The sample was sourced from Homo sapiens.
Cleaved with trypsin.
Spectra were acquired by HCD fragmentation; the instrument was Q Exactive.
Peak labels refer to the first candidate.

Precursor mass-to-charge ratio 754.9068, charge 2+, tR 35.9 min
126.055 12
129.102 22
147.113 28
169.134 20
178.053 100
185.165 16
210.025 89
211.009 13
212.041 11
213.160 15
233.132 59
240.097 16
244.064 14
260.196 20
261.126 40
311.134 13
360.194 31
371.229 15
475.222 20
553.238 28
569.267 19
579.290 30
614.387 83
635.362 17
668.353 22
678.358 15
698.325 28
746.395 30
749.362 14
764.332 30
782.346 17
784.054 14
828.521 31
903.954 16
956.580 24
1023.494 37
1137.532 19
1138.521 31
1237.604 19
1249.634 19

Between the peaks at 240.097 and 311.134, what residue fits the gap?
The spacing of 71.037 matches alanine (A), whose residue mass is 71.037.

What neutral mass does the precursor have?
1507.799 Da, calculated as (m/z − 1.00728) × 2.

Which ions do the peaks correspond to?
y1 +K = 147.113, y2 +I = 260.196, y5 +PKE = 614.387, y7 +TL = 828.521, y8 +Q = 956.580, y11++ +ANQ = 635.362, b2 +[-17.0265]-QQ = 240.097, b3 +A = 311.134, b5 +NQ = 553.238, b7 +QT = 782.346, y1-H2O = 129.102, y3-H2O = 371.229, b7-H2O = 764.332, prec-NH3++ = 746.395

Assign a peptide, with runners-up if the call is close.
1) [-17.0265]-QQANQQTLPKEIK (prob. 99%)